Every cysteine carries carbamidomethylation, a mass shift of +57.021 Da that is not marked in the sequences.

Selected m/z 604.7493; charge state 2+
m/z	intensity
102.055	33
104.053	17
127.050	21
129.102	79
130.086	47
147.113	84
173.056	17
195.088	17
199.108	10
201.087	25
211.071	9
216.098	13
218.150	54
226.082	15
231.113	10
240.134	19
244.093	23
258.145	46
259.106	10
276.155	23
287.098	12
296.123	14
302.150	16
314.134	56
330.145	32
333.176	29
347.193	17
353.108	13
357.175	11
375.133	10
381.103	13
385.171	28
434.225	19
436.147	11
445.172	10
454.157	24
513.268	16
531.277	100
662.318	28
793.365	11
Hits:
1. GDNEMMPTDAK	firm
Modified residues: none | Theoretical neutral mass: 1207.4849 Da | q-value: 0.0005
Fragment assignments: 531.277 is y5, 147.113 is y1, 129.102 is y1-H2O, 314.134 is internal-PTD, 218.150 is y2, 130.086 is y1-NH3, 102.055 is immonium E, 333.176 is y3, 385.171 is internal-PTDA, 662.318 is y6, 244.093 is internal-NE, 434.225 is y4, 173.056 is b2, 104.053 is immonium M, 513.268 is y5-H2O, 226.082 is internal-NE-H2O, 296.123 is internal-PTD-H2O, 216.098 is internal-NE-CO, 287.098 is b3, 793.365 is y7, 445.172 is internal-MPTD, 259.106 is a3, 375.133 is internal-NEM, 199.108 is internal-PT

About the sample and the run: Source organism: Drosophila melanogaster. Conditions of this sample: extract: affinity pull-down. The sample was digested using trypsin. Fragmentation was carried out by HCD, with Q Exactive as the instrument.